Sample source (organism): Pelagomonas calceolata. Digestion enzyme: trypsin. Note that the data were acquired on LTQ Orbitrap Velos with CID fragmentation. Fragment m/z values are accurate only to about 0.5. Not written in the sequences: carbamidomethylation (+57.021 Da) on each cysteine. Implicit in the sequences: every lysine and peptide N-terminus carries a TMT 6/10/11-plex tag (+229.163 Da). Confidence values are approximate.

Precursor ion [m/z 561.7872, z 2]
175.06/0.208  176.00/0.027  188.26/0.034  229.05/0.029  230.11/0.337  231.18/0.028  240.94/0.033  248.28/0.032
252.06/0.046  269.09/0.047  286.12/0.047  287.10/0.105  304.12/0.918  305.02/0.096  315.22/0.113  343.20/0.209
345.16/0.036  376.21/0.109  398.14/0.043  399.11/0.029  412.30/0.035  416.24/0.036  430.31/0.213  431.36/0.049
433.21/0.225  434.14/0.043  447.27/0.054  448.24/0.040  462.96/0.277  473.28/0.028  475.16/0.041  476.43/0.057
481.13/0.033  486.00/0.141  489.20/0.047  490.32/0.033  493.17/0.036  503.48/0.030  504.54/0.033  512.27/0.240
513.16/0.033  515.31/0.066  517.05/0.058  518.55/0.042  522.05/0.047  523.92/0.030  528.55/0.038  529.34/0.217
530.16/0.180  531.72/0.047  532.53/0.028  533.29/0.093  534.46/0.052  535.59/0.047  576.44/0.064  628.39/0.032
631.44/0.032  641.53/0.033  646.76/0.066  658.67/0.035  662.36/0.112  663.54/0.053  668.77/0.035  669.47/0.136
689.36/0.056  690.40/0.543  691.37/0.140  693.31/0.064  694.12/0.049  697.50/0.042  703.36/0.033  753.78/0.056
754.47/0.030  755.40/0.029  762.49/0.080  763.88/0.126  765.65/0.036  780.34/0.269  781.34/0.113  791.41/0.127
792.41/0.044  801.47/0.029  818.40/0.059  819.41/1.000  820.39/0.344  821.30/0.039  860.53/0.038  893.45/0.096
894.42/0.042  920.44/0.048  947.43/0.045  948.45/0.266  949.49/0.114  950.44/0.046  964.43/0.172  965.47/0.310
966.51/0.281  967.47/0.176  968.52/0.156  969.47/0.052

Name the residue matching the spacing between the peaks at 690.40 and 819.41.
The difference is 129.01, which corresponds to glutamate (E), residue mass 129.04.

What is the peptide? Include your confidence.
1) ISMEEER, 0.90

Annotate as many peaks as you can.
[(175.06, "y1"), (286.12, "y2-H2O"), (287.10, "y2-NH3"), (304.12, "y2"), (315.22, "a1"), (343.20, "b1"), (412.30, "b2-H2O"), (430.31, "b2"), (431.36, "b2 iso1"), (433.21, "y3"), (434.14, "y3 iso1"), (533.29, "a3"), (662.36, "a4"), (690.40, "b4"), (691.37, "b4 iso1"), (693.31, "y5"), (780.34, "y6"), (781.34, "y6 iso1"), (791.41, "a5"), (801.47, "b5-H2O"), (819.41, "b5"), (820.39, "b5 iso1"), (948.45, "b6"), (949.49, "b6 iso1")]

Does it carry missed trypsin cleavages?
No missed sites.